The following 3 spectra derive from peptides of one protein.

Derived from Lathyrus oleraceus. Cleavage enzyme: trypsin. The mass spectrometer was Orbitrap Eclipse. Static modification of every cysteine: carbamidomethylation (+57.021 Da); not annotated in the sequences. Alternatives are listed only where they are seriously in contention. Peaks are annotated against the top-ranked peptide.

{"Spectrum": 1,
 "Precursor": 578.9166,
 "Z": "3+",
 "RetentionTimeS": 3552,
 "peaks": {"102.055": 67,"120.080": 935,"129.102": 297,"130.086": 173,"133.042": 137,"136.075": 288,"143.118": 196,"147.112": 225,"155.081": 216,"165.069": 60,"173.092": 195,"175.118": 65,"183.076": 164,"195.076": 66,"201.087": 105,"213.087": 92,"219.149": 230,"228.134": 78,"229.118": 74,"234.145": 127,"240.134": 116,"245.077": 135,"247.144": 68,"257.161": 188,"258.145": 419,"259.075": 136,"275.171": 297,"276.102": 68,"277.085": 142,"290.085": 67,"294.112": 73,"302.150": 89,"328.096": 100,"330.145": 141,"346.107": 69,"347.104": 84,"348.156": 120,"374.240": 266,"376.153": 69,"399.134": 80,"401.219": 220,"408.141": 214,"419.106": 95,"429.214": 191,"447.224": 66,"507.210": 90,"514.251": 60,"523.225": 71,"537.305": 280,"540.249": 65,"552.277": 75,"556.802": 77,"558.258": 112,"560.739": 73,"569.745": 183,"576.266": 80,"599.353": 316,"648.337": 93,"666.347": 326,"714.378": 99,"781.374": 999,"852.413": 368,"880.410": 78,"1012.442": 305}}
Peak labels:
102.055 → a1
120.080 → immonium F
129.102 → y1-H2O
130.086 → y1-NH3
133.042 → immonium C(cam)
136.075 → immonium Y
147.112 → y1
173.092 → a2
183.076 → b2-H2O
201.087 → b2
219.149 → internal-FV-CO
228.134 → internal-VQ
229.118 → internal-VE
245.077 → internal-DE
247.144 → internal-FV
257.161 → y2-H2O
258.145 → y2-NH3
259.075 → internal-EM(ox)-H2O
275.171 → y2
277.085 → internal-EM(ox)
330.145 → b3-H2O
347.104 → internal-CAD
348.156 → b3
374.240 → y3
376.153 → internal-VEM(ox)
408.141 → internal-DEY
429.214 → b4-H2O
447.224 → b4
507.210 → internal-DEYV
523.225 → internal-FVEM(ox)
537.305 → y4
558.258 → b5-H2O
576.266 → b5
648.337 → y5-H2O
666.347 → y5
781.374 → y6
852.413 → y7
1012.442 → y8
Candidates:
* EAFVEM(ox)CADEYVQK, probability 0.99

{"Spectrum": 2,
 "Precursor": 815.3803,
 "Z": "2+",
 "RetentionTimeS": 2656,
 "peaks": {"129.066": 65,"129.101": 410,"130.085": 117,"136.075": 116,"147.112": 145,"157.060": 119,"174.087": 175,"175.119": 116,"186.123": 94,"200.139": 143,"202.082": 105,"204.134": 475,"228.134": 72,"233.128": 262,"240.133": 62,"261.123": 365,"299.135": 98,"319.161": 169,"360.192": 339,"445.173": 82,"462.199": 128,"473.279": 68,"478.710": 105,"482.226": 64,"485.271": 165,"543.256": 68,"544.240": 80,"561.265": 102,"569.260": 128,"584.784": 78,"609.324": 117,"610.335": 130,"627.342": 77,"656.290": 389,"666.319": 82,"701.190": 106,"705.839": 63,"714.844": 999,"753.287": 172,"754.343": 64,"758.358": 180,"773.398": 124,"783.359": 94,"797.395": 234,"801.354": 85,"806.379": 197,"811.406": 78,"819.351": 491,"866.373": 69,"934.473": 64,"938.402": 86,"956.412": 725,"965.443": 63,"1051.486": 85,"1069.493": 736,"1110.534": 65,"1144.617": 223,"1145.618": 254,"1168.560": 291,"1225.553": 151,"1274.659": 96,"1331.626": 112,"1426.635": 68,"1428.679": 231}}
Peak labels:
129.101 → y1-H2O
130.085 → y1-NH3
136.075 → immonium Y
147.112 → y1
174.087 → a2
186.123 → y2-H2O
202.082 → b2
204.134 → y2
233.128 → internal-PY-CO
261.123 → internal-PY
299.135 → b3
319.161 → y3
360.192 → internal-PYV
445.173 → b4-NH3
462.199 → b4
473.279 → internal-PYVL
478.710 → y8++
482.226 → y4
543.256 → b5-H2O
544.240 → b5-NH3
561.265 → b5
569.260 → y5
584.784 → y10++
610.335 → internal-PYVLH
656.290 → y6
666.319 → y11++
705.839 → y12-H2O++
714.844 → y12++
758.358 → y13++
773.398 → internal-PYVLHY
806.379 → precursor-H2O++
811.406 → b7
819.351 → y7
938.402 → y8-H2O
956.412 → y8
1051.486 → y9-H2O
1069.493 → y9
1168.560 → y10
1331.626 → y11
1426.635 → b12
1428.679 → y12
Candidates:
* NSPYVLHYSSYDGK, probability 0.99

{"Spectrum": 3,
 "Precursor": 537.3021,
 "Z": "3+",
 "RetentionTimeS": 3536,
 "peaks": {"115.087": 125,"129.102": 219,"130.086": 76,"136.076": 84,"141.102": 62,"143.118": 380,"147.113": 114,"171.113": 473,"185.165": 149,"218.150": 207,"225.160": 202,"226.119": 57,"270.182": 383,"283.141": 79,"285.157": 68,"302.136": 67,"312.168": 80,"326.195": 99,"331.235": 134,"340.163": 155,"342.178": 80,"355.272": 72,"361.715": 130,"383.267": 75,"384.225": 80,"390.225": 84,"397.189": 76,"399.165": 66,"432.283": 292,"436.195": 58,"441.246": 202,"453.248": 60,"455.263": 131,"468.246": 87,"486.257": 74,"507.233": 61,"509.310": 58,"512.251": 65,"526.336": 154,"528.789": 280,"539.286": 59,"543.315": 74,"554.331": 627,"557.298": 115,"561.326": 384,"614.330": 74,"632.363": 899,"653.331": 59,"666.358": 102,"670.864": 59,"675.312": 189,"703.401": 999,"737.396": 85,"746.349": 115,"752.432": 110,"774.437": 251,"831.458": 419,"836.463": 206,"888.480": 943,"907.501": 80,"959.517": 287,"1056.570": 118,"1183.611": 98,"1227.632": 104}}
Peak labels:
129.102 → y1-H2O
130.086 → y1-NH3
143.118 → a2
147.113 → y1
171.113 → b2
218.150 → y2
226.119 → internal-GPA
270.182 → b3
283.141 → internal-GGPA
285.157 → internal-IGGG
302.136 → internal-AET
331.235 → y3
355.272 → a4
383.267 → b4
432.283 → y4
526.336 → a7
528.789 → y12++
543.315 → y5-H2O
554.331 → b7
557.298 → y13++
561.326 → y5
632.363 → y6
670.864 → y16++
703.401 → y7
774.437 → y8
831.458 → y9
836.463 → b11
888.480 → y10
907.501 → b12
959.517 → y11
1056.570 → y12
1227.632 → y15
Candidates:
* VAVIGGGPAGGAAAETLAK, probability 0.99

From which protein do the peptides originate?
Geranylgeranyl diphosphate reductase, chloroplastic (KIW84_041657, A0A9D4XD85, Pisum sativum).

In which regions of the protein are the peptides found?
VAVIGGGPAGGAAAETLAK (53-71), NSPYVLHYSSYDGK (175-188), EAFVEMCADEYVQK (404-417).

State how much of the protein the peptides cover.
A total of 47 of 462 residues (10%).